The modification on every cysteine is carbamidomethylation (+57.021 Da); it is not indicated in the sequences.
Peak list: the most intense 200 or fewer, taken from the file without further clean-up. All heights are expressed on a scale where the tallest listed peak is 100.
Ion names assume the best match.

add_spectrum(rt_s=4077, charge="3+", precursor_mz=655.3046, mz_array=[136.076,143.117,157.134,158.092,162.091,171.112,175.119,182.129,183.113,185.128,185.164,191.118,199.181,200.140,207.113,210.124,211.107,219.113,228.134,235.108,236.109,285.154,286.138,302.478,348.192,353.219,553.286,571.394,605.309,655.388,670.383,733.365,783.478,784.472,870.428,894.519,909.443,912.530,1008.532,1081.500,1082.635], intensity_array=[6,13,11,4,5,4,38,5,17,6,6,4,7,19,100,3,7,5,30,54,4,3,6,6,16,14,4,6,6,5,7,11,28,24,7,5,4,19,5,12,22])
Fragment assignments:
- y1 +R, 175.119
- y5, 605.309
- y6 +Q, 733.365
- y7 +H, 870.428
- b2 +SF, 235.108
- b3 +L, 348.192
- y1-NH3, 158.092
- a2, 207.113
- internal-LA-CO, 157.134
- internal-LA, 185.128
- internal-AF-CO, 191.118
- internal-AF, 219.113
- b2 isotope, 236.109
Call: SFLAFSDDPNHQAMLDR - high
Mods: none; Formula: C85H126N24O28S; Matched intensity: 48%; Backbone bonds with an ion: 6 of 16; Precursor neutral mass: 1962.892 Da; Order taken from the database: S1-F2, A4-N10, A13-D16

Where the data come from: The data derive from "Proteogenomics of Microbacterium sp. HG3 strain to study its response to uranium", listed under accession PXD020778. The specimen is from Microbacterium sp. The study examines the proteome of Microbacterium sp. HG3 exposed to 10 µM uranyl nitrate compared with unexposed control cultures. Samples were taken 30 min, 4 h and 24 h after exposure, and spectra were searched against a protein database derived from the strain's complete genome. Conditions of this sample: strain: HG3. The proteins were cleaved with trypsin. What were the spectra measured on? Q Exactive HF.